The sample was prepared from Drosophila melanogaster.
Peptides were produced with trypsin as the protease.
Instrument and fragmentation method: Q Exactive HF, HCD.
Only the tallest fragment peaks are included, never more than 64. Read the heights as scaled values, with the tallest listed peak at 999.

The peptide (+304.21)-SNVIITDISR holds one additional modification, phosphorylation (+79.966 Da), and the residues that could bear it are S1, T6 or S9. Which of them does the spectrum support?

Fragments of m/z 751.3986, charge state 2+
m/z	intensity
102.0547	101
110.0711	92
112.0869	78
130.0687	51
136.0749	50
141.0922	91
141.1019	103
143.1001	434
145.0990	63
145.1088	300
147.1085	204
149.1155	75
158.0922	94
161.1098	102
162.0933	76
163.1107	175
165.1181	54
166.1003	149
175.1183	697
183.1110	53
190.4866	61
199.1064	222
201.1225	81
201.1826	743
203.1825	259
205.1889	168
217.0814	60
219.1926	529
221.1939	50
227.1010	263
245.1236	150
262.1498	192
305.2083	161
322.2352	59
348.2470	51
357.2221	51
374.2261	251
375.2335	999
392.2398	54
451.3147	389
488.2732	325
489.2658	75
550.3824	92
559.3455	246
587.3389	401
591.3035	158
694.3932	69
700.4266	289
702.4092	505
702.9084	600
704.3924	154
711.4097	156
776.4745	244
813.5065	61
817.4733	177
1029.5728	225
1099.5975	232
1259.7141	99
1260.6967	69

S1 bears the modification, and the peptide is (+304.21)-S(+79.97)NVIITDISR. Modification at S1 explains y5 at 591.3035, y6 at 704.3924 and y7 at 817.4733; modification at T6 does not. On the basis of y2 at 262.1498, y3 at 375.2335 and y7 at 817.4733, the site that fits is S1, not S9.

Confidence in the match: 0.99
Annotation: 375.2335 is y3, 175.1183 is y1, 702.9084 is precursor-H3PO4 2+ isotope, 702.4092 is precursor-H3PO4 2+, 587.3389 is b3-H3PO4, 488.2732 is b2-H3PO4, 700.4266 is b4-H3PO4, 262.1498 is y2, 817.4733 is y7, 591.3035 is y5, 704.3924 is y6, 245.1236 is y2-NH3, 158.0922 is y1-NH3, 112.0869 is imm. R-NH3, 813.5065 is b5-H3PO4, 357.2221 is y3-H2O